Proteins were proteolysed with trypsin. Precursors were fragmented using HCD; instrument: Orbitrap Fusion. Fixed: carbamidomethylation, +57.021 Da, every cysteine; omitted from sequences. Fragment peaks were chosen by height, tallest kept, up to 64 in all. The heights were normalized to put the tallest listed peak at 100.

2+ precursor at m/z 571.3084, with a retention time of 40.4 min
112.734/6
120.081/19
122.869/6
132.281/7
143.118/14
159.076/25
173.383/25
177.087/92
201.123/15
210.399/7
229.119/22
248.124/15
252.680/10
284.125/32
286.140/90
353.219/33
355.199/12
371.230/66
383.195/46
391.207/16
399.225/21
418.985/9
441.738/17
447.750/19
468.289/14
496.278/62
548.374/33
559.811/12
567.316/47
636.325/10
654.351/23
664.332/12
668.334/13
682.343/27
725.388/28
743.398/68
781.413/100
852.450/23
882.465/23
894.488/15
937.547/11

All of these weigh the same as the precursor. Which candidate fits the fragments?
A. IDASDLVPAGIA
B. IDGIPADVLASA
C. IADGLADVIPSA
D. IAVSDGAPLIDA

Answer: B

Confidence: very strong
Annotated peaks: 177.087 (y2), 248.124 (y3), 743.398 (y8), 229.119 (b2), 286.140 (b3), 399.225 (b4), 496.278 (b5), 567.316 (b6), 682.343 (b7), 781.413 (b8), 894.488 (b9), 159.076 (y2-H2O), 725.388 (y8-H2O), 664.332 (b7-H2O), 201.123 (a2), 371.230 (a4), 654.351 (a7), 284.125 (int PAD), 383.195 (int DGIP)